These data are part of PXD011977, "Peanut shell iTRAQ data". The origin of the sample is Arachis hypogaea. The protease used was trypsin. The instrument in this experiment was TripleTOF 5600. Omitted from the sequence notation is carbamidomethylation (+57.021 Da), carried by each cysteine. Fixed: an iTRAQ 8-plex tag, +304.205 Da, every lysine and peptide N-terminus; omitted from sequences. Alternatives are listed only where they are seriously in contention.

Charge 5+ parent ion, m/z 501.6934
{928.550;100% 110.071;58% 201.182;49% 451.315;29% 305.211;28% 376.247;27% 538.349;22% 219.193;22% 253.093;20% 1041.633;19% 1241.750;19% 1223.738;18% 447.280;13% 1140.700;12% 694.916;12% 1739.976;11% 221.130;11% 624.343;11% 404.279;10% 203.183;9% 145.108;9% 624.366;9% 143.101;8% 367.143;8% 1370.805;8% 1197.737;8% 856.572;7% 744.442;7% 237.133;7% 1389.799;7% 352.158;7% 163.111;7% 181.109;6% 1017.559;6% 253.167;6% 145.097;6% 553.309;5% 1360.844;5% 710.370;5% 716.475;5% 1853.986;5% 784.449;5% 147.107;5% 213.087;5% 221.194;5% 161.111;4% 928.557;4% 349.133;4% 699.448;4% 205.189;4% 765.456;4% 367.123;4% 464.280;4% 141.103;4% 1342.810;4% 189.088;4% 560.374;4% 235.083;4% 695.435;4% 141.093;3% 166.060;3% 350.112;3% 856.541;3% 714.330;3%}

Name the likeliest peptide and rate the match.
AAIRPDIVTFVHDNISK
Conf.: high

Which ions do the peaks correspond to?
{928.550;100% [b6] 110.071;58% [imm(H)] 201.182;49% [unassigned] 451.315;29% [y1] 305.211;28% [whole tag] 376.247;27% [b1] 538.349;22% [y2] 219.193;22% [unassigned] 253.093;20% [internal HD] 1041.633;19% [b7] 1241.750;19% [b9] 1223.738;18% [b9-H2O] 447.280;13% [b2] 1140.700;12% [b8] 694.916;12% [b10++] 1739.976;11% [b13] 221.130;11% [unassigned] 624.343;11% [unassigned] 404.279;10% [unassigned] 203.183;9% [unassigned] 145.108;9% [unassigned] 624.366;9% [unassigned] 143.101;8% [unassigned] 367.143;8% [unassigned] 1370.805;8% [b10-H2O] 1197.737;8% [unassigned] 856.572;7% [unassigned] 744.442;7% [b11++] 237.133;7% [internal VH] 1389.799;7% [unassigned] 352.158;7% [internal VHD] 163.111;7% [unassigned] 181.109;6% [unassigned] 1017.559;6% [y6] 253.167;6% [unassigned] 145.097;6% [unassigned] 553.309;5% [unassigned] 1360.844;5% [unassigned] 710.370;5% [unassigned] 716.475;5% [b4] 1853.986;5% [b14] 784.449;5% [unassigned] 147.107;5% [unassigned] 213.087;5% [internal PD] 221.194;5% [unassigned] 161.111;4% [unassigned] 928.557;4% [unassigned] 349.133;4% [unassigned] 699.448;4% [b4-NH3] 205.189;4% [unassigned] 765.456;4% [unassigned] 367.123;4% [unassigned] 464.280;4% [unassigned] 141.103;4% [unassigned] 1342.810;4% [unassigned] 189.088;4% [unassigned] 560.374;4% [b3] 235.083;4% [unassigned] 695.435;4% [unassigned] 141.093;3% [unassigned] 166.060;3% [unassigned] 350.112;3% [unassigned] 856.541;3% [unassigned] 714.330;3% [unassigned]}

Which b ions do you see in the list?
b1, b2, b3, b4, b6, b7, b8, b9, b10, b11, b13 and b14.

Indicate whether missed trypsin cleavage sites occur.
None were missed.

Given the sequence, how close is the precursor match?
That is an error of -2.6 ppm, since the calculated m/z is 501.6947.

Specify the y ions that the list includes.
y1, y2 and y6.